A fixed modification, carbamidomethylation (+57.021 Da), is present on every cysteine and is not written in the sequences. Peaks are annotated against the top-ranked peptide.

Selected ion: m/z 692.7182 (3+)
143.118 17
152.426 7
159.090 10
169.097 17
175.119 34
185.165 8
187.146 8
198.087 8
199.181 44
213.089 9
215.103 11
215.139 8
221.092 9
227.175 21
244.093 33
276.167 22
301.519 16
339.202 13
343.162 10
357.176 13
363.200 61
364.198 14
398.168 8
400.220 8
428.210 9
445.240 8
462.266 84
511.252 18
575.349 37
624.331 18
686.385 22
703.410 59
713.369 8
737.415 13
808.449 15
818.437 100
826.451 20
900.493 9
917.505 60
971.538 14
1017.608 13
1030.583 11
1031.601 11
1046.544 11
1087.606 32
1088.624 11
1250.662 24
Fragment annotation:
y7: 818.437
y4: 462.266
y3: 363.200
y8: 917.505
y6: 703.410
a2: 199.181
y5: 575.349
y1: 175.119
int. DQ: 244.093
y10: 1087.606
y11: 1250.662
y2: 276.167
y6-NH3: 686.385
b2: 227.175
b7-H2O: 624.331
b9-H2O: 808.449
int. DQI: 357.176
b8-H2O: 737.415
b11: 1046.544
int. VD: 215.103
y9: 1030.583
int. VDQ: 343.162
int. YG: 221.092
y4-NH3: 445.240
int. LT: 215.139
Proposed peptide: ILTADGALAYGLVDQIVSTR
Match confidence: 0.99
PTMs: none
Molecular formula: C92H154N24O30
Mass error: +3.1 ppm
Matched intensity: 75%
Backbone bonds with an ion: 12 of 19
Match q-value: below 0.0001
Residues whose order the peaks leave open: T3-A9

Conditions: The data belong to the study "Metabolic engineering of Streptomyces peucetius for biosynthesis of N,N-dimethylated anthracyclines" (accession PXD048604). The sample was obtained from Streptomyces peucetius subsp. caesius. Proteins were proteolysed with trypsin. How were the spectra acquired? On Q Exactive HF, using HCD.